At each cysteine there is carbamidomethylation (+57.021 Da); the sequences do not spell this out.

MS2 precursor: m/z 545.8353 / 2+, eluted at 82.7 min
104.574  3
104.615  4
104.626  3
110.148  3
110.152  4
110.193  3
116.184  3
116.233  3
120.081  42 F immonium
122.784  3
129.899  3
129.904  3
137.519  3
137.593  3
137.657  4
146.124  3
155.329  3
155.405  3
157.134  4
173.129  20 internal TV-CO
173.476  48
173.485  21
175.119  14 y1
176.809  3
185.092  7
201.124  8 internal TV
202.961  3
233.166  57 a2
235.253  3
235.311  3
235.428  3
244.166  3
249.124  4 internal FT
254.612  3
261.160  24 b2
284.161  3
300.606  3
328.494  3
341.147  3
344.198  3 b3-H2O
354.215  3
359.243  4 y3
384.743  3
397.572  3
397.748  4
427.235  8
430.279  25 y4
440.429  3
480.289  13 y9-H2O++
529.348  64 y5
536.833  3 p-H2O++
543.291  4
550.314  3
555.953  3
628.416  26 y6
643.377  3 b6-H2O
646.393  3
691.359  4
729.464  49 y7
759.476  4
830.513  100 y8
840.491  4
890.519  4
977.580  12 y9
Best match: LFTTVVAALR (0.99)
Mods: none | Calculated monoisotopic mass: 1089.6546 Da | Matched intensity: 68% | Cleavages seen: 8 of 9 | Protein match: Response regulator (DVU_0722, Q72E57) | Neutral mass: 1089.656 Da | Order taken from the database: A8-L9

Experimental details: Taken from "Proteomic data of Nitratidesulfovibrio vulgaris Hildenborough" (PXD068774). Derived from Nitratidesulfovibrio vulgaris str. Hildenborough. The study examines how the sulfonamide antibiotic sulfamethoxazole (SMX) affects the physiology and proteome of the sulfate-reducing bacterium Nitratidesulfovibrio vulgaris Hildenborough, which transforms SMX anaerobically. Triplicate cultures grown on hydrogen plus acetate with sulfate, with or without 100 µM SMX, and SMX cultures grown with lactate and sulfate were harvested in stationary phase for label-free shotgun proteomics. Recorded for this sample: strain: Hildenborough DSM 644; material: whole cell pellet; treatment: no sulfamethoxazole; dose: 0 µM; medium: hydrogen, acetate, sulfate; time: day 31, late stationary phase; extract: tryptic digest of crude extract. The digest was prepared with trypsin. The spectra come from Orbitrap Fusion, and fragmentation was by HCD.